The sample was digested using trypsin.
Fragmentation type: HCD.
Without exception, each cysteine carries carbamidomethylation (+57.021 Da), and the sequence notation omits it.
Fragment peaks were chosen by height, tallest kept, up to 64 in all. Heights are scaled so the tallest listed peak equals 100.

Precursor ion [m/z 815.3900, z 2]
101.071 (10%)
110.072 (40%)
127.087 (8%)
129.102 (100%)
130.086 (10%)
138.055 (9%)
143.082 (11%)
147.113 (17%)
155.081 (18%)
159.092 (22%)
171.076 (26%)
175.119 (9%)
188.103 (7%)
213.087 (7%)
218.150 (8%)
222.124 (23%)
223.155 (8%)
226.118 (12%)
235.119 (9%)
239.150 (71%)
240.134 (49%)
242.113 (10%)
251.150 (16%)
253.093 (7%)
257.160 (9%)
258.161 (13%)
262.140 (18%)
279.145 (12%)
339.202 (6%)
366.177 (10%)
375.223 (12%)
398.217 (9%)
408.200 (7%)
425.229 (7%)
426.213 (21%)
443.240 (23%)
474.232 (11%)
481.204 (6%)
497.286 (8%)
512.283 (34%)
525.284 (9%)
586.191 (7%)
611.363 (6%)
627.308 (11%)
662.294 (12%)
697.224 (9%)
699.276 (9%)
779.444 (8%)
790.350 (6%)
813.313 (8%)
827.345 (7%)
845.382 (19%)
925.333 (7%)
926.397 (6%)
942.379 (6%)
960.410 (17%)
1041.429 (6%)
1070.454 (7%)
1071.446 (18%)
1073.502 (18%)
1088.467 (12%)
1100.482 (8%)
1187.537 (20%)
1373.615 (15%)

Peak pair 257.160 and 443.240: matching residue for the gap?
That is a gap of 186.080, so it matches tryptophan (W) (residue mass 186.079).

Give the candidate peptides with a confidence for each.
QKWVQDSMDHLDK
Certainty: 0.99

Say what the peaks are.
101.07 a_1
110.07 imm. H
129.10 y_1-H2O
130.09 y_1-NH3
147.11 y_1
159.09 imm. W
223.16 internal HL-CO
239.15 b_2-H2O
240.13 b_2-NH3
251.15 internal HL
253.09 internal DH
257.16 b_2
262.14 y_2
366.18 internal DHL
375.22 y_3
425.23 b_3-H2O
426.21 b_3-NH3
443.24 b_3
481.20 internal DHLD
512.28 y_4
525.28 b_4-NH3
627.31 y_5
845.38 y_7
960.41 y_8
1070.45 y_9-H2O
1071.45 y_9-NH3
1088.47 y_9
1100.48 b_9-H2O
1187.54 y_10
1373.62 y_11

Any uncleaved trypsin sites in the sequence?
1, C-terminal to K2.